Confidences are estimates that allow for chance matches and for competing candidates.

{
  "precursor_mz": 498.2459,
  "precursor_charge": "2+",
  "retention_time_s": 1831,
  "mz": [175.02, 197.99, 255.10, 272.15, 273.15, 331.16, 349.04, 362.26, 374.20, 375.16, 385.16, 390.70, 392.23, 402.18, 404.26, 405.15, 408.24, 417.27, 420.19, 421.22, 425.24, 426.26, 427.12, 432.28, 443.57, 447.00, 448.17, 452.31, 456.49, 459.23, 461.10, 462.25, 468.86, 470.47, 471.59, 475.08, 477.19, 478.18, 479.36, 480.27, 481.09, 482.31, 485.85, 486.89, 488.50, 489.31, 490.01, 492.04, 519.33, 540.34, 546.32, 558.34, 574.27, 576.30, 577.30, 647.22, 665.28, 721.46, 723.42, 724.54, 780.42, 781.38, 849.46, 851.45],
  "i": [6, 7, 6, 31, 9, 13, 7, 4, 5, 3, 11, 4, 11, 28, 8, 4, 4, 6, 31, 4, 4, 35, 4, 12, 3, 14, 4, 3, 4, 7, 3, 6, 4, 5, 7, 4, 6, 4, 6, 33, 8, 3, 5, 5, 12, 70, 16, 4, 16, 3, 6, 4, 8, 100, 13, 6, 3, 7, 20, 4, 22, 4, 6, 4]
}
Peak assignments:
331.16: y(3)
432.28: y(4)
519.33: y(5)
576.30: y(6)
723.42: y(7)
780.42: y(8)
851.45: y(9)
426.26: y(9)(2+)
273.15: b(4)
420.19: b(5)
477.19: b(6)
665.28: b(8)
558.34: y(6)-H2O
255.10: b(4)-H2O
402.18: b(5)-H2O
459.23: b(6)-H2O
546.32: b(7)-H2O
647.22: b(8)-H2O
392.23: a(5)
489.31: prec-H2O(2+)
421.22: b(5) isotope
577.30: y(6) isotope
724.54: y(7) isotope
781.38: y(8) isotope
Possible sequences: {"GSAGFGSTGVR": "confident, 99%"}
Mods: none | Calculated monoisotopic mass: 994.4832 Da | Precursor mass error: -6.0 ppm | Backbone bonds with an ion: 7 of 10 | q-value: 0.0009 | Precursor neutral mass: 994.477 Da

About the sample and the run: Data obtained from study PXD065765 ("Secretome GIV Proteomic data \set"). Taxonomy: Grouper iridovirus. The sample: strain: grouper kidney (GK) cell line; material: culture supernatant (secretome); treatment: Grouper iridovirus infection; dose: MOI 0.1; time: 24 hours post infection; extract: 0.1 µm filtered, 3 kDa concentrated supernatant proteins. Digestion: trypsin. Mass spectrometer: LTQ Orbitrap Velos. Fragmentation method: CID. MS2 resolution: low (0.5 m/z tolerance).